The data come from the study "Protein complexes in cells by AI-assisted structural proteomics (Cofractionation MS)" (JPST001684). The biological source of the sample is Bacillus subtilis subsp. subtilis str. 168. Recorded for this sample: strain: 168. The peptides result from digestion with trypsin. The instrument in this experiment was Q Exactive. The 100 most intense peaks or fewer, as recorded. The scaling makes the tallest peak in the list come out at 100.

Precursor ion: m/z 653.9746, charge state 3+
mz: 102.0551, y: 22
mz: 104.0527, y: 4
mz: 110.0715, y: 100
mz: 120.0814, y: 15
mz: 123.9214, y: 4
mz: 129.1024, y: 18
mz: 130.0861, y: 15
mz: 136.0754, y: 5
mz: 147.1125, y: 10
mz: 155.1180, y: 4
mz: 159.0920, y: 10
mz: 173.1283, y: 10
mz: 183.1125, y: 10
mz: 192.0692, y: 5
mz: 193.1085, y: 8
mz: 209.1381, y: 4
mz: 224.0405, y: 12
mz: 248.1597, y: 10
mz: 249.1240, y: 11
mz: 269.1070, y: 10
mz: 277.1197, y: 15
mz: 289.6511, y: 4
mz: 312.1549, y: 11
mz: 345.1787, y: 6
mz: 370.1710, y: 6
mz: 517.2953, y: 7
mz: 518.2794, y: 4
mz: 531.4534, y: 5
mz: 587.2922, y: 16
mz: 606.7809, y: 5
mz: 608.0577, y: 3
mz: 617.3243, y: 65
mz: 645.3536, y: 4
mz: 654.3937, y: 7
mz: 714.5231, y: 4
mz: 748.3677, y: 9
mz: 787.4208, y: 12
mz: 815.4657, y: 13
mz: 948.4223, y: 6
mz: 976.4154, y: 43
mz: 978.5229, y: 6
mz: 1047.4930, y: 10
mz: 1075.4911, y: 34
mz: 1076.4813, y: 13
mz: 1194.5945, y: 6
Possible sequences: {"RLAMDMEEVHMPGTNTK": 0.90}
Mods: none; Theoretical neutral mass: 1958.9012 Da; Error: +0.4 ppm; Intensity explained: 65%; Bond coverage: 7 of 16; Neutral mass: 1958.902 Da; Residues whose order the peaks leave open: R1-D5, M6-E8, P12-N15
Labelled peaks: 110.0715 imm H, 617.3243 y(6)+, 976.4154 b(8)+, 1075.4911 b(9)+, 102.0551 imm E, 129.1024 y(1)-H2O+, 587.2922 b(5)+, 130.0861 y(1)-NH3+, 269.1070 int. HM, 147.1125 y(1)+, 1047.4930 a(9)+, 248.1597 y(2)+, 748.3677 y(7)+, 948.4223 a(8)+, 345.1787 y(3)-NH3+, 370.1710 int. PGTN, 606.7809 b(10)++, 104.0527 imm M